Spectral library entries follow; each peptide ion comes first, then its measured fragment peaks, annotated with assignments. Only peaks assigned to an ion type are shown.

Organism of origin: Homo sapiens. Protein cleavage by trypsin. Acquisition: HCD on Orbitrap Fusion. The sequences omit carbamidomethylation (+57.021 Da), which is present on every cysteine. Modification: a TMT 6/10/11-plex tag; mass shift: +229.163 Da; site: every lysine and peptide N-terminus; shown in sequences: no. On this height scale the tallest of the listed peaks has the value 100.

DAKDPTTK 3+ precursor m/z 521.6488
230.170	100	tag ion
345.197	11	b1
376.275	34	y1
444.762	80	b4^2
477.324	8	y2
609.874	8	y7^2
675.423	55	y4
888.512	7	b4
Match confidence: very likely, 95%

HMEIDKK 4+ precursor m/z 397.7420
184.117	23	b1^2
230.169	93	tag ion
314.159	16	b3^2
339.233	22	a1
367.224	100	b1
367.272	25	y2^2
376.276	25	y1
424.782	56	y3^2
481.323	44	y4^2
498.267	20	b2
536.842	11	y5-H2O^2
545.843	30	y5^2
611.370	7	y6^2
627.313	14	b3
Match confidence: near certain, 99%